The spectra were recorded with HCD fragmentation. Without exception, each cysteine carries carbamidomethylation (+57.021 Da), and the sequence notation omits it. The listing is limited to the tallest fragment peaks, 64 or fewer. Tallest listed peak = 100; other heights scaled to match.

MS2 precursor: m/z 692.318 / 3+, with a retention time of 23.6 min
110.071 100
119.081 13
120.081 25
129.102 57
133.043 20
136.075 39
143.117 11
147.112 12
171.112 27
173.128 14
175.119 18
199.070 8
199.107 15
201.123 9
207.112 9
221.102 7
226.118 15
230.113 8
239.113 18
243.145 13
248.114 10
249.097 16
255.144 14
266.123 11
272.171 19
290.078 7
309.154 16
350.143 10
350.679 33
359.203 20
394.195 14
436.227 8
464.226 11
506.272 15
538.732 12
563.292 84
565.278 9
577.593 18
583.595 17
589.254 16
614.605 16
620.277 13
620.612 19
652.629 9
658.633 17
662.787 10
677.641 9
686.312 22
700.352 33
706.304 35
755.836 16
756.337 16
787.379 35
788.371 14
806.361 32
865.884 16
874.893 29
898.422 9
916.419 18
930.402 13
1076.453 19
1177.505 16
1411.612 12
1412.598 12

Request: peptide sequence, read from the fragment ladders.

The neutral mass is 2073.932 Da for the 3+ precursor at m/z 692.318.

Take water plus a proton (19.018) as the start and read the y series from the C-terminus:
y1 175.119: +156.101 = R
y2 272.171: +97.052 = P
y3 359.203: +87.032 = S
y4 506.272: +147.069 = F
y5 563.292: +57.020 = G
y6 700.352: +137.060 = H
y7 787.379: +87.027 = S
y8 916.419: +129.040 = E
y9 1076.453: +160.034 = C(+57.02)
y10 1177.505: +101.052 = T
y12 1411.612: +234.107 = a gap (could be A + Y, or F + S, or H + P, in either order)
Spacing between the final y ion and MH+: 663.33 = residues not identified by this step

Reading from the N-terminal end, the b series starts at a proton (1.007):
b2 199.107: +198.100 = a gap (could be P + T, in either order)
b4 464.226: +265.119 = a gap (could be H + Q, in either order)
b5 565.278: +101.052 = T

The complement of y 1411.612 lies 99.06 from b 565.278: V

The steps fix {198.100}{265.119}TV{234.107}TCESHGFSPR, where a mass stands for residues that they leave open.

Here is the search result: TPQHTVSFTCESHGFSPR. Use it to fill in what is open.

The gap of 198.100 is TP, calculated 198.100.
The gap of 265.119 is QH, calculated 265.117.
The gap of 234.107 is SF, calculated 234.100.
Peptide mass: 2073.933 Da (calculated).

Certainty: high
Matched peaks: 110.071 -> imm. H, 120.081 -> imm. F, 133.043 -> imm. C(cam), 171.112 -> a2, 173.128 -> internal TV-CO, 175.119 -> y1, 199.107 -> b2, 201.123 -> internal TV, 221.102 -> internal HT-H2O, 226.118 -> internal PQ, 239.113 -> internal HT, 255.144 -> y2-NH3, 266.123 -> internal QH, 272.171 -> y2, 290.078 -> internal CE, 309.154 -> b3-H2O, 350.679 -> y6++, 359.203 -> y3, 394.195 -> y7++, 436.227 -> a4, 464.226 -> b4, 506.272 -> y4, 538.732 -> y9++, 563.292 -> y5, 565.278 -> b5, 583.595 -> y15+++, 589.254 -> y10++, 658.633 -> y17+++, 662.787 -> y11++, 686.312 -> precursor-H2O+++, 700.352 -> y6, 706.304 -> y12++, 755.836 -> y13++, 756.337 -> y13++ iso1, 787.379 -> y7, 806.361 -> y14++, 865.884 -> y15-H2O++, 874.893 -> y15++, 898.422 -> y8-H2O, 916.419 -> y8, 930.402 -> y16-NH3++, 1076.453 -> y9, 1177.505 -> y10, 1411.612 -> y12